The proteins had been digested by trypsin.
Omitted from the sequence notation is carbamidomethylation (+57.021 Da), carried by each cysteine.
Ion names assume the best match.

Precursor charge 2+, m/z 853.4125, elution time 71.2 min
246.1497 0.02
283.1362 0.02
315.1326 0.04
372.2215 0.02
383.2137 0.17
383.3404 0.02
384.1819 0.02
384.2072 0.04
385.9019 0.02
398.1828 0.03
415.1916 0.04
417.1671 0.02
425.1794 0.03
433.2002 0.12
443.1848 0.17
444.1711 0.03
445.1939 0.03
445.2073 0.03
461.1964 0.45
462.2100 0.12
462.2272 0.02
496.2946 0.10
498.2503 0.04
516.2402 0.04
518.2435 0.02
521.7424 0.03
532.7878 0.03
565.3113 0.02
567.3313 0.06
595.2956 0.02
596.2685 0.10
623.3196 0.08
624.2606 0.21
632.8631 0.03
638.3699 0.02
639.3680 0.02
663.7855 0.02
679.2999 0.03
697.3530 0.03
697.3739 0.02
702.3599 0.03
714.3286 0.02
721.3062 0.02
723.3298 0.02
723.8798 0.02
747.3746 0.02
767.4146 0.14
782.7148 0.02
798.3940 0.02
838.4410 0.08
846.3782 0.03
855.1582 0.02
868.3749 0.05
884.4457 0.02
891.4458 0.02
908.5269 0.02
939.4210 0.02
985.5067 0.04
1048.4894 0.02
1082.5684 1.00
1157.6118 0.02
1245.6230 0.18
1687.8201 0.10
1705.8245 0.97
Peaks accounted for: {"246.1497": "y2 +AR", "383.2137": "y3 +H", "496.2946": "y4 +L", "567.3313": "y5 +A", "638.3699": "y6 +A", "767.4146": "y7 +E", "384.2072": "y7^2", "838.4410": "y8 +A", "985.5067": "y9 +F", "1082.5684": "y10 +P", "1245.6230": "y11 +Y", "623.3196": "y11^2", "747.3746": "y13^2 +TF", "461.1964": "b4", "624.2606": "b5 +Y", "721.3062": "b6 +P", "868.3749": "b7 +F", "939.4210": "b8 +A", "532.7878": "y10-H2O^2", "443.1848": "b4-H2O", "444.1711": "b4-NH3", "596.2685": "a5", "1705.8245": "p", "445.2073": "int(PFAE)", "516.2402": "int(PFAEA)"}
Leading candidate: (-17.03)-QTTFYPFAEAALHAR 99%
Modified residues: cyclisation to pyroglutamate on the N-terminus
Formula: C80H112N20O22
Calculated mass: 1704.8260 Da
Cleavages seen: 11 of 14
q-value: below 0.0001
Order not fixed by the main ion series: Q1-T2, T3-F4, A14-R15